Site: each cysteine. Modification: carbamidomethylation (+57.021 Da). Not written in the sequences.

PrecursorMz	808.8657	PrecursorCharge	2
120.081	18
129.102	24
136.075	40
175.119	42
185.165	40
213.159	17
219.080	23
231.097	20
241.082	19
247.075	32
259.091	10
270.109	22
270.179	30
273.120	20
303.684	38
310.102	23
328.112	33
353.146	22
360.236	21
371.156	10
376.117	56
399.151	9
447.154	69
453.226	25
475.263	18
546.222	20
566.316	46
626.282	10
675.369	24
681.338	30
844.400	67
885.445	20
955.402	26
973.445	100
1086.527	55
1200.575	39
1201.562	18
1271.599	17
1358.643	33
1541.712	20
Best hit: EESANLEYDIFMR
P(correct): 0.99
Modified residues: none; Molecular formula: C70H105N17O25S; Mass error: -1.2 ppm; Matched intensity: 53%; Protein's organism: Streptococcus mutans; Stretches of unproven order: F11-M12
Assigned peaks:
120.081	18 F immonium
129.102	24 unassigned
136.075	40 Y immonium
175.119	42 y1
185.165	40 unassigned
213.159	17 unassigned
219.080	23 unassigned
231.097	20 a2
241.082	19 b2-H2O
247.075	32 unassigned
259.091	10 b2
270.109	22 unassigned
270.179	30 unassigned
273.120	20 internal SAN
303.684	38 unassigned
310.102	23 unassigned
328.112	33 b3-H2O
353.146	22 unassigned
360.236	21 unassigned
371.156	10 unassigned
376.117	56 unassigned
399.151	9 b4-H2O
447.154	69 unassigned
453.226	25 y3
475.263	18 unassigned
546.222	20 unassigned
566.316	46 y4
626.282	10 b6-H2O
675.369	24 unassigned
681.338	30 y5
844.400	67 y6
885.445	20 unassigned
955.402	26 unassigned
973.445	100 y7
1086.527	55 y8
1200.575	39 y9
1201.562	18 unassigned
1271.599	17 y10
1358.643	33 y11
1541.712	20 unassigned

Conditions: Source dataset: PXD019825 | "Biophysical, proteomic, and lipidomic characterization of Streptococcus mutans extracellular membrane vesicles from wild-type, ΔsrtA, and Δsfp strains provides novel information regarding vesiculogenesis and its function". Species: Streptococcus mutans serotype C. Digestion enzyme: trypsin. The instrument used was Q Exactive HF.